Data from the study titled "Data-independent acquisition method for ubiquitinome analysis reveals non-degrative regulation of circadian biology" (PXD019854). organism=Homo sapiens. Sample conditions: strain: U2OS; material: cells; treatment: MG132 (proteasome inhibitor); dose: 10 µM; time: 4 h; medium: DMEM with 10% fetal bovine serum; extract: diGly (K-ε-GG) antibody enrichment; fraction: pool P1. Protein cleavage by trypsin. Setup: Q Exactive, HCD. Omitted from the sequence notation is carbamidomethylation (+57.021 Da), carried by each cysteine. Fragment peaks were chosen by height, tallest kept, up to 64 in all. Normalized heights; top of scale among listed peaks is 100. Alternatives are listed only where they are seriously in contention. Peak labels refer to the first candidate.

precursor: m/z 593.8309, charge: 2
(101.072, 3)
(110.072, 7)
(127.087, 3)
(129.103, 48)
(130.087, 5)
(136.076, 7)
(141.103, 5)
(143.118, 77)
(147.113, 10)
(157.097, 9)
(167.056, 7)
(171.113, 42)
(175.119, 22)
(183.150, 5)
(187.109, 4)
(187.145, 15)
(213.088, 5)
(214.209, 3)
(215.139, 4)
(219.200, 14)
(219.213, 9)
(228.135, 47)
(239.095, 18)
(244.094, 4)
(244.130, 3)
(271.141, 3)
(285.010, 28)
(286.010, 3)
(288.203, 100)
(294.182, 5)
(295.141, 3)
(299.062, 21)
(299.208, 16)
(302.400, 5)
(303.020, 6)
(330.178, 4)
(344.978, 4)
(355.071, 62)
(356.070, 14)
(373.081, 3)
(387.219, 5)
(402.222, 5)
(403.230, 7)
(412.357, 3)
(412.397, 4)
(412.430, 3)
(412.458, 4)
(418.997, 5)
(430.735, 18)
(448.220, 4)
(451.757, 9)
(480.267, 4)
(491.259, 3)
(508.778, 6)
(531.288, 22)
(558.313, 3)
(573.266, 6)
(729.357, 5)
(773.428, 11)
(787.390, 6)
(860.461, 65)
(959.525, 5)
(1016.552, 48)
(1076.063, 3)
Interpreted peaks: imm Q 101.072 | int(VG-CO) 129.103 | a2 143.118 | int(VG) 157.097 | b2 171.113 | y1 175.119 | int(VS) 187.109 | b3 228.135 | int(QD) 244.094 | int(GVS) 244.130 | y2 288.203 | int(SK[GG]) 330.178 | y5 2+ 387.219 | y3 403.230 | y6 2+ 430.735 | y7 2+ 480.267 | y8 2+ 508.778 | y4 531.288 | y9 2+ 558.313 | int(SK[GG]QD) 573.266 | y5 773.428 | y6 860.461 | y7 959.525 | y8 1016.552
Peptide call: AVGVSK[GG]QDIR (firm)
PTMs: a diglycine remnant of ubiquitin on K6
Elemental formula: C49H87N17O17
Calculated mass: 1185.6466 Da
Mass error: +0.6 ppm
Explained intensity: 62%
Backbone bonds with an ion: 9 of 9
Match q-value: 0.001
Protein's organism: Homo sapiens
Neutral mass: 1185.647 Da
Residues whose order the peaks leave open: none